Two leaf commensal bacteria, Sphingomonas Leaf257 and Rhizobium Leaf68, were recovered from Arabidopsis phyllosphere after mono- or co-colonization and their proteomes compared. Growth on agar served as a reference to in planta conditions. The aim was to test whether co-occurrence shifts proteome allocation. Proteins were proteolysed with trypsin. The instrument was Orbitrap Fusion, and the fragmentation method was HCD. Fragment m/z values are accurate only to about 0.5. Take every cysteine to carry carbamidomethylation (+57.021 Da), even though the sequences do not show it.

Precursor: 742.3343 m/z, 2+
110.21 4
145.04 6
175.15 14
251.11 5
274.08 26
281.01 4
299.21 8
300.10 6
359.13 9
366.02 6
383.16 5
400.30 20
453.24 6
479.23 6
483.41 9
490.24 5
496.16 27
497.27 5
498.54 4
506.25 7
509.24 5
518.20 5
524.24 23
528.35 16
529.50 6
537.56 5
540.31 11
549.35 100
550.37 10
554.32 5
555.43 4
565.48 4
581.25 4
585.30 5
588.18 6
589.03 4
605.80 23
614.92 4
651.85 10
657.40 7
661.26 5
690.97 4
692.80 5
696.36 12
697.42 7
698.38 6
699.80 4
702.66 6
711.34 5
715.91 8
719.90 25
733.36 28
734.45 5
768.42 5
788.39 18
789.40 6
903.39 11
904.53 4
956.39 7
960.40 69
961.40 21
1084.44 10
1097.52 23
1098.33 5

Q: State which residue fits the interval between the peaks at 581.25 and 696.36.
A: Subtraction gives 115.11, which matches the residue mass of aspartate (D) (115.03).

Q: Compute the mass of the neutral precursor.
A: With 1.00728 as the proton mass, (m/z − 1.00728) × 2 = 1482.654 Da.

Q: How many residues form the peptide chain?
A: Number of residues: 13.

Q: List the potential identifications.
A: SGEIHGDMEQPQR - confident, 99%

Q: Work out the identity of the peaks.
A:
175.15	y(1)
400.30	y(3)
528.35	y(4)
657.40	y(5)
788.39	y(6)
903.39	y(7)
960.40	y(8)
1097.52	y(9)
549.35	y(9)++
605.80	y(10)++
145.04	b(2)
274.08	b(3)
524.24	b(5)
581.25	b(6)
696.36	b(7)
956.39	b(9)
1084.44	b(10)
383.16	y(3)-NH3
540.31	y(9)-H2O++
506.25	b(5)-H2O
359.13	a(4)
733.36	precursor-H2O++
110.21	imm(H)
529.50	y(4) 13C
789.40	y(6) 13C
904.53	y(7) 13C
961.40	y(8) 13C
1098.33	y(9) 13C

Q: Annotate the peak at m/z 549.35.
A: The signal at m/z 549.35 corresponds to y(9)++, namely the last 9 residues (HGDMEQPQR), charge 2+.

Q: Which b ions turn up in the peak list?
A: b2, b3, b5, b6, b7, b9 and b10.